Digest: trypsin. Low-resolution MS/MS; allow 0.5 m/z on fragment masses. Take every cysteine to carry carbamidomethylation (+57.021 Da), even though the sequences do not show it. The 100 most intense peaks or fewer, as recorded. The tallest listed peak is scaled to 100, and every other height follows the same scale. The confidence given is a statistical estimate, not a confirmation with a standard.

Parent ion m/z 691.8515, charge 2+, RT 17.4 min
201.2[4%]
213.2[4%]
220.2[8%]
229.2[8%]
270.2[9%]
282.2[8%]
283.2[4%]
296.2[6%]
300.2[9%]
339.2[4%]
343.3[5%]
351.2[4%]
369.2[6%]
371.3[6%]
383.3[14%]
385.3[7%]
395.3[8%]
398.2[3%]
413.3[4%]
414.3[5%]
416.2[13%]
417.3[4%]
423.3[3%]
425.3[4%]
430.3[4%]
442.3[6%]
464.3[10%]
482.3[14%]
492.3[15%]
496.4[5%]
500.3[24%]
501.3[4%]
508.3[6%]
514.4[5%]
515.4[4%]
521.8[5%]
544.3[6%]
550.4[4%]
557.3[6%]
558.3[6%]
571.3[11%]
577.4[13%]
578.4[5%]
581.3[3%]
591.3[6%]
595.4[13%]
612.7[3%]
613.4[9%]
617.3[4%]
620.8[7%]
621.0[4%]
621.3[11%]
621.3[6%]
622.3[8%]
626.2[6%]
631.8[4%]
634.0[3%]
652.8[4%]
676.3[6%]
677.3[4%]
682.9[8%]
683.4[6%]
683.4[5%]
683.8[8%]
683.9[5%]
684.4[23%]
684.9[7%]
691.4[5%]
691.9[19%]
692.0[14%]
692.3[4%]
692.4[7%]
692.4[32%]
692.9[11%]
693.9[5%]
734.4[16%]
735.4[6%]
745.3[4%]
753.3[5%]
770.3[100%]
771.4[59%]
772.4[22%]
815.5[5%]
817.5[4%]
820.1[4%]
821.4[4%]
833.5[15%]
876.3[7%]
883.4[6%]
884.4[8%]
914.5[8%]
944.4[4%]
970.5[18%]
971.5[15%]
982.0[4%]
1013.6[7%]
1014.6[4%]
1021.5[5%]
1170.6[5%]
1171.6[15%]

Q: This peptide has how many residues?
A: Peptide length = 12 residues.

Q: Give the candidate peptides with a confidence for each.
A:
1) IVSISIPEQHEM (0.99)

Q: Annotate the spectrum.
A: 213.2 (b2+); 282.2 (b3-H2O+); 300.2 (b3+); 385.3 (a4+); 395.3 (b4-H2O+); 398.2 (y3-H2O+); 413.3 (b4+); 416.2 (y3+); 417.3 (y3+ iso1); 482.3 (b5-H2O+); 500.3 (b5+); 501.3 (b5+ iso1); 544.3 (y4+); 595.4 (b6-H2O+); 613.4 (b6+); 683.8 (p-NH3++); 753.3 (y6-NH3+); 770.3 (y6+); 771.4 (y6+ iso1); 821.4 (b8-H2O+); 883.4 (y7+); 970.5 (y8+); 1170.6 (y10+)

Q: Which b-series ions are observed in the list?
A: b2, b3, b4, b5 and b6.

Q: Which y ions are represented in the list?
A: y3, y4, y6, y7, y8 and y10.